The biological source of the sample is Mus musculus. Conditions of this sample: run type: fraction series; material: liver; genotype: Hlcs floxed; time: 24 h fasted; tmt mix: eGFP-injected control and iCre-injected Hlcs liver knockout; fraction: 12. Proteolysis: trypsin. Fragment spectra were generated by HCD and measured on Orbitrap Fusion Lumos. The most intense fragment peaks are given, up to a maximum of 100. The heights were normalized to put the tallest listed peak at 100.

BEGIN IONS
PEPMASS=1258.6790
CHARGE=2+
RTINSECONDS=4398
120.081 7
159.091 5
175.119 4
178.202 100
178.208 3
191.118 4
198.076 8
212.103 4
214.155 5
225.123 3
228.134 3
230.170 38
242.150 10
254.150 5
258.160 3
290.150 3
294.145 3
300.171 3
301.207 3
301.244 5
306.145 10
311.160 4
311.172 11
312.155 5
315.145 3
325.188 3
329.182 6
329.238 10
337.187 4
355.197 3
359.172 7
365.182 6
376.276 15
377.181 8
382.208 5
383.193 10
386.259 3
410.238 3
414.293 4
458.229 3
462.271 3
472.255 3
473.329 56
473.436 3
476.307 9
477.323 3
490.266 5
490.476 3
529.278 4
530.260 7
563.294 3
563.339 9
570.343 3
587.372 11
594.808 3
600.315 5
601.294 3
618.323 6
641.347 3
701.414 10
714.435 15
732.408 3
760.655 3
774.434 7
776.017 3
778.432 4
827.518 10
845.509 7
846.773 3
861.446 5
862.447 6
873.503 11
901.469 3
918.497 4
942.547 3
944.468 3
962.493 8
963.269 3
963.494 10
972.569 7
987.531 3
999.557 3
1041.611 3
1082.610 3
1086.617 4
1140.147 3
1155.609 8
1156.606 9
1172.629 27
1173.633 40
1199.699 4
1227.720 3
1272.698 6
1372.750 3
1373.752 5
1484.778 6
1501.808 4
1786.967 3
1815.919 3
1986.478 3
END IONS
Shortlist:
  QLSAFAIWVQTVPLTC[+57.0215]NNPK[+229.1629] (99%)
Molecular formula: C112[13C]4H183N28[15N]O31S | Theoretical neutral mass: 2515.3460 Da | Precursor error: -1.0 ppm | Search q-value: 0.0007 | From protein: Murinoglobulin-1 (Mug1, P28665) | Protein positions: 1339-1358
Peak labels:
  473.329 y2+
  230.170 intact tag
  1172.629 y8+
  376.276 y1+
  311.172 b3-H2O+
  587.372 y3+
  306.145 internal-SAF
  383.193 b4-NH3+
  242.150 b2+
  701.414 y4+
  1156.606 y8-NH3+ iso1
  1155.609 y8-NH3+
  962.493 y6+
  377.181 internal-SAFA
  120.081 F immonium
  530.260 b5-NH3+
  618.323 b6+
  329.182 b3+
  861.446 y5+
  312.155 b3-NH3+
  214.155 a2+
  600.315 b6-H2O+
  1373.752 y10+ iso1
  159.091 W immonium
  382.208 b4-H2O+
  529.278 b5-H2O+
  601.294 b6-NH3+
  1372.750 y10+
  570.343 y3-NH3+
  225.123 b2-NH3+
  290.150 internal-AFA